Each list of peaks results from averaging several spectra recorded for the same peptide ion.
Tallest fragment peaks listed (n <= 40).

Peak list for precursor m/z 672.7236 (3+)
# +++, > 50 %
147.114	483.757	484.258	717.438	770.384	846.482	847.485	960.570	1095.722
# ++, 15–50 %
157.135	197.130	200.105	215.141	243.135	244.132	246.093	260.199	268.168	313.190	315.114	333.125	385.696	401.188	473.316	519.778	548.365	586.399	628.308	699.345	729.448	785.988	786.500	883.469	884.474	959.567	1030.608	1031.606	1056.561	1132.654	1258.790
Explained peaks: y_1 = 147.114, y_2 = 260.199, y_10 = 1095.722, y_10(2+) = 548.365, y_11 = 1258.790, y_13(2+) = 729.448, y_14(2+) = 785.988, b_2 = 246.093, b_3 = 333.125, b_3-H2O = 315.114, IAQ internal = 313.190, y_14(2+) isotope = 786.500
What it could be:
1) MNSLIAQYPLVKDLVALK, probability 99%
Modified residues: none
Calculated monoisotopic mass: 2015.1489 Da
Cleavages seen: 8 of 17
From protein: D-serine dehydratase (dsdA, P00926)

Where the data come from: Material from Escherichia coli was analysed. MS2 fragmentation method: HCD.